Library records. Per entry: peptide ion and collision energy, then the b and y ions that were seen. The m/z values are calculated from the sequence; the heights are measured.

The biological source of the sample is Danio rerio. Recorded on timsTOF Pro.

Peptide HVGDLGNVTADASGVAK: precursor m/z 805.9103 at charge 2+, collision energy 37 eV
218.150 823 "y2"
237.135 362 "b2"
317.218 615 "y3"
374.240 384 "y4"
409.183 395 "b4"
461.272 779 "y5"
522.267 999 "b5"
532.309 395 "y6"
579.289 99 "b6"
647.336 329 "y7"
693.331 99 "b7"
718.373 285 "y8"
792.400 538 "b8"
819.421 121 "y9"
893.448 252 "b9"
918.489 285 "y10"
964.485 483 "b10"
1032.532 110 "y11"
1079.512 538 "b11"
1089.553 132 "y12"
1150.549 527 "b12"
1202.638 615 "y13"
1237.581 99 "b13"
1294.602 121 "b14"
1374.686 110 "y15"
1393.671 241 "b15"
1464.708 274 "b16"

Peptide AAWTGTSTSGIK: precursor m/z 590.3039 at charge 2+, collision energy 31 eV
317.218 418 "y3"
329.161 428 "b3"
404.250 408 "y4"
430.208 92 "b4"
505.298 285 "y5"
592.330 408 "y6"
675.310 235 "b7"
693.378 428 "y7"
750.399 856 "y8"
851.447 999 "y9"
1037.526 214 "y10"

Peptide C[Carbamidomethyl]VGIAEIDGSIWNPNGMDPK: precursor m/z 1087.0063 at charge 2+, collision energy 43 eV
244.166 682 "y2"
260.106 919 "b2"
317.128 412 "b3"
359.193 491 "y3"
430.212 587 "b4"
490.233 666 "y4"
501.249 365 "b5"
547.254 666 "y5"
630.292 761 "b6"
661.297 999 "y6"
743.376 333 "b7"
758.350 634 "y7"
858.403 412 "b8"
872.393 666 "y8"
915.424 539 "b9"
1002.456 143 "b10"
1058.472 682 "y9"
1115.540 824 "b11"
1258.589 571 "y11"
1301.620 476 "b12"
1315.610 301 "y12"
1415.662 159 "b13"
1430.637 143 "y13"

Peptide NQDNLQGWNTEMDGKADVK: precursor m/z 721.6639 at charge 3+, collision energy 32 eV
243.109 747 "b2"
246.181 535 "y2"
309.184 515 "y6^2"
358.136 656 "b3"
361.208 545 "y3"
366.698 91 "y7^2"
432.218 908 "y8^2"
432.245 636 "y4"
472.179 696 "b4"
496.740 525 "y9^2"
547.263 464 "y10^2"
560.340 666 "y5"
585.263 212 "b5"
604.285 343 "y11^2"
617.362 121 "y6"
697.324 464 "y12^2"
713.321 484 "b6"
725.835 999 "y13^2"
732.389 424 "y7"
770.343 565 "b7"
789.865 353 "y14^2"
846.406 464 "y15^2"
863.429 101 "y8"
903.428 212 "y16^2"
956.422 131 "b8"
959.405 454 "b17^2"
960.941 858 "y17^2"
992.472 242 "y9"
1008.939 434 "b18^2"
1070.465 222 "b9"
1093.519 394 "y10"
1207.562 91 "y11"
1300.555 232 "b11"

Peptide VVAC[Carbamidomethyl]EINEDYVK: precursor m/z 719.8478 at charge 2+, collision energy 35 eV
246.181 573 "y2"
409.245 292 "y3"
430.212 999 "b4"
524.271 792 "y4"
559.254 414 "b5"
653.314 110 "y5"
672.339 122 "b6"
767.357 390 "y6"
880.441 341 "y7"
1009.484 390 "y8"
1169.514 219 "y9"
1240.551 475 "y10"
1339.620 560 "y11"

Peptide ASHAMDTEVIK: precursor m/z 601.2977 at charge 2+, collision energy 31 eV
260.197 778 "y2"
296.135 999 "b3"
359.265 602 "y3"
367.172 816 "b4"
488.308 351 "y4"
498.213 420 "b5"
589.356 465 "y5"
613.240 694 "b6"
704.383 267 "y6"
714.288 679 "b7"
835.423 808 "y7"
843.330 458 "b8"
906.460 877 "y8"
942.399 557 "b9"
1043.519 290 "y9"
1055.483 267 "b10"

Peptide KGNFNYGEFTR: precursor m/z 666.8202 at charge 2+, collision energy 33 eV
300.167 287 "b3"
423.235 544 "y3"
447.235 465 "b4"
552.278 99 "y4"
561.278 366 "b5"
609.299 999 "y5"
772.362 594 "y6"
886.405 524 "y7"
910.405 89 "b8"
1033.474 455 "y8"
1147.517 495 "y9"
1158.521 178 "b10"
1204.538 178 "y10"

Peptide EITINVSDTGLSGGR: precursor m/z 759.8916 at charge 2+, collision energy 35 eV
243.134 899 "b2"
289.162 271 "y3"
344.182 999 "b3"
376.194 500 "y4"
457.266 357 "b4"
489.278 928 "y5"
546.299 328 "y6"
571.309 771 "b5"
647.347 442 "y7"
670.377 414 "b6"
762.374 271 "y8"
849.406 771 "y9"
948.474 542 "y10"
1030.505 828 "b10"
1062.517 171 "y11"
1175.601 357 "y12"
1276.649 671 "y13"
1287.643 128 "b13"

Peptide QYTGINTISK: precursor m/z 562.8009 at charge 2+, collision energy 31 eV
234.145 104 "y2"
292.129 107 "b2"
347.229 147 "y3"
393.177 130 "b3"
448.277 366 "y4"
450.198 75 "b4"
562.320 999 "y5"
563.282 167 "b5"
675.404 539 "y6"
677.325 32 "b6"
732.425 553 "y7"
778.373 32 "b7"
833.473 734 "y8"
978.489 32 "b9"
996.536 164 "y9"

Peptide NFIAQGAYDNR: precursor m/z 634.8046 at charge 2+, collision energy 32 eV
262.119 195 "b2"
289.162 192 "y2"
375.203 574 "b3"
404.189 258 "y3"
446.240 113 "b4"
567.252 223 "y4"
574.298 45 "b5"
631.320 80 "b6"
638.289 52 "y5"
695.311 483 "y6"
702.357 51 "b7"
823.369 221 "y7"
894.406 999 "y8"
1007.490 216 "y9"
1154.559 37 "y10"